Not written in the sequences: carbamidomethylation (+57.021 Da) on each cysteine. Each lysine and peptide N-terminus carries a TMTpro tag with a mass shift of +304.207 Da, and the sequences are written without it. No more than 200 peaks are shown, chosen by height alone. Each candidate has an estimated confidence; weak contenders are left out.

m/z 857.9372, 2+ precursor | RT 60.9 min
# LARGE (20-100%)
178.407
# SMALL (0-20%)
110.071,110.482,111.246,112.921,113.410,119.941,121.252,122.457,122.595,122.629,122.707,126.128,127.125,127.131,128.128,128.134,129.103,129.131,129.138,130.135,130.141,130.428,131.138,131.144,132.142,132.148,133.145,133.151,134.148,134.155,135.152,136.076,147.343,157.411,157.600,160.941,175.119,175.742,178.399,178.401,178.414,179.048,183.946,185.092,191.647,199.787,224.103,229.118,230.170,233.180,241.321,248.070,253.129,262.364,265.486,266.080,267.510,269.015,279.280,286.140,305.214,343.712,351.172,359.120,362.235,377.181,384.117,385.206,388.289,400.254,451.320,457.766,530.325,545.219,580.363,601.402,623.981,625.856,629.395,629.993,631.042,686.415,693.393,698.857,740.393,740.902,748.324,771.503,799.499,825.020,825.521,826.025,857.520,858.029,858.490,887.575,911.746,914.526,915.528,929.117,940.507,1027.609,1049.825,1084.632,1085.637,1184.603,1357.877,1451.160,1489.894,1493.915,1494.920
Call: GPAVGIDLGTTYSC
P(correct): 0.99
Calculated mass: 1713.8568 Da; Backbone bonds with an ion: 10 of 13; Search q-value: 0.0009; Source protein: Heat shock cognate 71 kDa protein (HSPA8, P11142); Organism: Homo sapiens; Specificity: one end was not made by the enzyme; Order not fixed by the main ion series: P2-A3, T10-Y12
Interpreted peaks: 179.048 [y1]; 266.080 [y2]; 362.235 [b1]; 530.325 [b3]; 629.395 [b4]; 686.415 [b5]; 799.499 [b6]; 914.526 [b7]; 1027.609 [b8]; 1084.632 [b9]; 248.070 [y2-H2O]; 601.402 [a4]; 771.503 [a6]; 286.140 [internal GID]; 385.206 [internal VGID]; 136.076 [Y immonium]; 305.214 [tag ion]; 126.128 [reporter]; 127.125 [reporter]; 127.131 [reporter]; 128.128 [reporter]; 128.134 [reporter]; 129.131 [reporter]; 129.138 [reporter]; 130.135 [reporter]; 130.141 [reporter]; 131.138 [reporter]; 131.144 [reporter]; 132.142 [reporter]; 132.148 [reporter]; 133.145 [reporter]; 133.151 [reporter]; 134.148 [reporter]; 134.155 [reporter]; 135.152 [reporter]; 915.528 [b7+i]; 1085.637 [b9+i]

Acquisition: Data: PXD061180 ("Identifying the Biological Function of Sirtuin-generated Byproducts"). This one is from Homo sapiens. Digest: trypsin. Instrument: Orbitrap Fusion Lumos; fragmentation: HCD.